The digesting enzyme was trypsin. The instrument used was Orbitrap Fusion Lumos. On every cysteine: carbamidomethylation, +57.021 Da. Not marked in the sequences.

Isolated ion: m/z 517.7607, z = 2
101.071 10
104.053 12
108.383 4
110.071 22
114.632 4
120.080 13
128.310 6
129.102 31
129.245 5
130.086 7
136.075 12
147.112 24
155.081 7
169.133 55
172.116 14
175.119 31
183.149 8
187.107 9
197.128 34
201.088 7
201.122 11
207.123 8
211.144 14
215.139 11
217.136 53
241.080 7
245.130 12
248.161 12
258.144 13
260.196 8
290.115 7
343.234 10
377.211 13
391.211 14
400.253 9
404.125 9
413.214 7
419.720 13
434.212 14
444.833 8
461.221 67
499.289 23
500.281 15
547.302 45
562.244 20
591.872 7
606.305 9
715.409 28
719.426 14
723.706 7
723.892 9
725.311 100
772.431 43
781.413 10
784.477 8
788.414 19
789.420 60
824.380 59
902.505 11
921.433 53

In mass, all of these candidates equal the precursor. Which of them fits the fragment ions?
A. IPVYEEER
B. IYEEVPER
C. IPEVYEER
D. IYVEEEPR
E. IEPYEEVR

Final answer: A, IPVYEEER.

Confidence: 0.99
Fragment matches:
y5 725.311
y7++ 461.221
y6 824.380
y7 921.433
y1 175.119
y4 562.244
b2 211.144
immonium Y 136.075
a2 183.149
Likely interfering peptide: RYNIPHGPVVGSTR (3+, m/z 518.28): b3 434.212, b4 547.302, y7 715.409, y8 772.431, b6 781.413